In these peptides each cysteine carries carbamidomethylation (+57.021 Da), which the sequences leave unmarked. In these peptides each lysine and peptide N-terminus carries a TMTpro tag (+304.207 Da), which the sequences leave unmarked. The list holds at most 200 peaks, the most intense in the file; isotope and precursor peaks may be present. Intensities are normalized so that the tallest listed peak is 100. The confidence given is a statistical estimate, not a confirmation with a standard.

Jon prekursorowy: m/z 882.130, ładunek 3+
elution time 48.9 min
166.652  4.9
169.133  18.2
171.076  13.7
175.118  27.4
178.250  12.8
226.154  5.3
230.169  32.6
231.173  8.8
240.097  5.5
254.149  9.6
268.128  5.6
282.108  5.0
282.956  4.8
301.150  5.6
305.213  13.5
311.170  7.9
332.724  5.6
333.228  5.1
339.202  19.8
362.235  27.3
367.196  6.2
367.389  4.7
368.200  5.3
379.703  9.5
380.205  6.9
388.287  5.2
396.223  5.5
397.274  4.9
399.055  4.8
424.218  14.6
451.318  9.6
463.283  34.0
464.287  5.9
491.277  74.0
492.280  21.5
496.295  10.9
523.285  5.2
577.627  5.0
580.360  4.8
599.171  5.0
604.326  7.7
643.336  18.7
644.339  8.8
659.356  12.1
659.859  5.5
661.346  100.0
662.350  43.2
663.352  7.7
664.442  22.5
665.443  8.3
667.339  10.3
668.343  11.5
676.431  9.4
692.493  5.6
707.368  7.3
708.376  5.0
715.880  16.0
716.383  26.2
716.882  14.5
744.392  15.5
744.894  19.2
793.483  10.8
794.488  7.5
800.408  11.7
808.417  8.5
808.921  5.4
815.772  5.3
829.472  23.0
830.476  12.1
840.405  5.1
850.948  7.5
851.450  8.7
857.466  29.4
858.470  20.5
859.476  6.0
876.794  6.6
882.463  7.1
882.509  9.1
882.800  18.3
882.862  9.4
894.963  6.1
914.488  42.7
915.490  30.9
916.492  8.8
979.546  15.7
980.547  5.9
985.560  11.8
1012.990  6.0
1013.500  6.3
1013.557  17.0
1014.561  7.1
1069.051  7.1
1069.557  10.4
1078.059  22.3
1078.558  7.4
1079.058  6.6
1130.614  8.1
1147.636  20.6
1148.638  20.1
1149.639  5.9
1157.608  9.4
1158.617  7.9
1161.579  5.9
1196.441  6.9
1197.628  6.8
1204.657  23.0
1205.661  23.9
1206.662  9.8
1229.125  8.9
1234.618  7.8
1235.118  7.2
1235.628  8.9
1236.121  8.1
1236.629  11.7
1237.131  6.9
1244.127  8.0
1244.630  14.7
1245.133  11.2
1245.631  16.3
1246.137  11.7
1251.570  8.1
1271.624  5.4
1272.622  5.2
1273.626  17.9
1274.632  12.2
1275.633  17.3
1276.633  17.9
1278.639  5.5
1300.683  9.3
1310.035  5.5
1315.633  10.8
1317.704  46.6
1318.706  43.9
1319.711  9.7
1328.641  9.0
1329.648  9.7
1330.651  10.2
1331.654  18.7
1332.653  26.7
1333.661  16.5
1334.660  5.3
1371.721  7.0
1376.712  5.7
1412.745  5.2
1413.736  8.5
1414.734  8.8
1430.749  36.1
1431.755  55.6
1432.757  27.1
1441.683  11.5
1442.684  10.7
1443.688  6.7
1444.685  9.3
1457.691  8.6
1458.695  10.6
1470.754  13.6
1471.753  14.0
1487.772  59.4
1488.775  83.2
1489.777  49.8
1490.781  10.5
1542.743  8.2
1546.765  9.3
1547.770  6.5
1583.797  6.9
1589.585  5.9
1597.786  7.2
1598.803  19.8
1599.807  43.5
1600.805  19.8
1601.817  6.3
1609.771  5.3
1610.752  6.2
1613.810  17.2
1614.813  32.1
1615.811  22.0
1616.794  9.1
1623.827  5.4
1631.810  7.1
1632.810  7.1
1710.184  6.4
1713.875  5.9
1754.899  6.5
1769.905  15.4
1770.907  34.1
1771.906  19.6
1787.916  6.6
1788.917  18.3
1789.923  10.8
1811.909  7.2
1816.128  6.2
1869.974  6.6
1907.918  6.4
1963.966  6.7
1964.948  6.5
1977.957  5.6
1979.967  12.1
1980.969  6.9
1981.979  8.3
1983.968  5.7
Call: unidentified
Precursor neutral mass: 2643.368 Da

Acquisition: Biological source: Homo sapiens. Recorded for this sample: strain: IMR-90; material: lung fibroblast culture supernatant (secretome); method: TMT multiplexed, Orbitrap Fusion Lumos; extract: tryptic peptides. Proteins were subjected to digestion with trypsin.